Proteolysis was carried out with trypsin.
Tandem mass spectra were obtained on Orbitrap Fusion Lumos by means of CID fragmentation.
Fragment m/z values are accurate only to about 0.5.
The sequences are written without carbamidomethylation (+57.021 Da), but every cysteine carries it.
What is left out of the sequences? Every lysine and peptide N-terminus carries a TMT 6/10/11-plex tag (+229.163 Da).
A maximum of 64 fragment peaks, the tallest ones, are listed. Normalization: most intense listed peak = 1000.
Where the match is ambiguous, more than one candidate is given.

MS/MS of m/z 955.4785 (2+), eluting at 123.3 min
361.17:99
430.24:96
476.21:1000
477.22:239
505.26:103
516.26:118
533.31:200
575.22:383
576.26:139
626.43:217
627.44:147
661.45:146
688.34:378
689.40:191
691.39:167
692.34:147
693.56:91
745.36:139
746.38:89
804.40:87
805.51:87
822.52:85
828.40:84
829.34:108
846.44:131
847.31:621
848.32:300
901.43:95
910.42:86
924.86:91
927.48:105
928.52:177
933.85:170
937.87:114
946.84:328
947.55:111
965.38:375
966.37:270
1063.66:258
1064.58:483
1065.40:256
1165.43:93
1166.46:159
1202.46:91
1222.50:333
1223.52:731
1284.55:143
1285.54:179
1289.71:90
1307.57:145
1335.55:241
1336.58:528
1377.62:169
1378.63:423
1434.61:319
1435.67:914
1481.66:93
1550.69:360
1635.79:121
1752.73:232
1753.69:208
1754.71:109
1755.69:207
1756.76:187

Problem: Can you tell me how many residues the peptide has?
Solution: The peptide has 16 residues.

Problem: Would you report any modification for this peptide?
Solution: Nope.

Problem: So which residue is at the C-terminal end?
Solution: The residue is arginine (R).

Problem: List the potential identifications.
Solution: MDVLGTVGSCGAPNFR
Estimated probability: 99%
Competing matches: n/a

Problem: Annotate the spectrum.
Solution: b(2) = 476.21, y(10) = 1064.58, b(3) = 575.22, b(4) = 688.34, y(9) = 965.38, y(12) = 1222.50, parent-H2O^2 = 946.84, y(14) = 1434.61, y(9) iso1 = 966.37, y(10) iso1 = 1065.40, y(13) = 1335.55, b(2) iso1 = 477.22, y(4) = 533.31, b(4) iso1 = 689.40, b(12) = 1377.62, b(5) = 745.36, b(3) iso1 = 576.26, b(6) = 846.44, y(4)-NH3 = 516.26, b(7)-H2O = 927.48, b(1) = 361.17, y(11) = 1165.43, y(7)-NH3 = 804.40, b(6)-H2O = 828.40

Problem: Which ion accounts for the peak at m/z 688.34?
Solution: That peak, m/z 688.34, is b(4): the first 4 residues (MDVL), charge 1+.